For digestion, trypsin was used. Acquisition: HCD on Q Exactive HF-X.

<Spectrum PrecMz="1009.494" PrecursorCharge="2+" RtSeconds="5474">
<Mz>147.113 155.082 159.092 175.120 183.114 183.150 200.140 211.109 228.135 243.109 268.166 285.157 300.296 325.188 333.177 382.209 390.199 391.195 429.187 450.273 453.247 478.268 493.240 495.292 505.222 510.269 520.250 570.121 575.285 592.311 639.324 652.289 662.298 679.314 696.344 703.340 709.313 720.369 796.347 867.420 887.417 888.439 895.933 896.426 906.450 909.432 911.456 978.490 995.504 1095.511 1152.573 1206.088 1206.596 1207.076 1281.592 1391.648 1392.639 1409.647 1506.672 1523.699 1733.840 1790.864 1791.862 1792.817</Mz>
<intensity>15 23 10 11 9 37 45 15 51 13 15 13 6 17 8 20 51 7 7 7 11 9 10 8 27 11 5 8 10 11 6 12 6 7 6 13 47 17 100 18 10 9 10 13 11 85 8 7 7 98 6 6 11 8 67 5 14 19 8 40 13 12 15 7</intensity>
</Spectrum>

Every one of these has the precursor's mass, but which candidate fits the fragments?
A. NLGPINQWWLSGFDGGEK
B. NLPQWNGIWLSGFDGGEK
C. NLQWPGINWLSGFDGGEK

(A)
Matched b and y fragment ions: 20 for A, 15 for B and 14 for C.

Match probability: 0.99
Fragment assignments:
| m/z | ion |
|---|---|
| 147.113 | y1 |
| 155.082 | int. GP |
| 159.092 | imm. W |
| 200.140 | a2 |
| 211.109 | b2-NH3 |
| 228.135 | b2 |
| 243.109 | int. NQ |
| 268.166 | int. LGP |
| 285.157 | b3 |
| 325.188 | int. PIN |
| 333.177 | y3 |
| 382.209 | b4 |
| 390.199 | y4 |
| 429.187 | int. NQW |
| 453.247 | int. PINQ |
| 478.268 | b5-NH3 |
| 495.292 | b5 |
| 505.222 | y5 |
| 592.311 | b6-NH3 |
| 639.324 | int. PINQW |
| 652.289 | y6 |
| 709.313 | y7 |
| 720.369 | b7-NH3 |
| 796.347 | y8 |
| 867.420 | y15^2+ |
| 887.417 | y16-NH3^2+ |
| 895.933 | y16^2+ |
| 906.450 | b8-NH3 |
| 909.432 | y9 |
| 1095.511 | y10 |
| 1281.592 | y11 |
| 1391.648 | y12-H2O |
| 1409.647 | y12 |
| 1506.672 | y13-NH3 |
| 1523.699 | y13 |
| 1733.840 | y15 |
| 1790.864 | y16 |
| 1791.862 | y16 M+1 |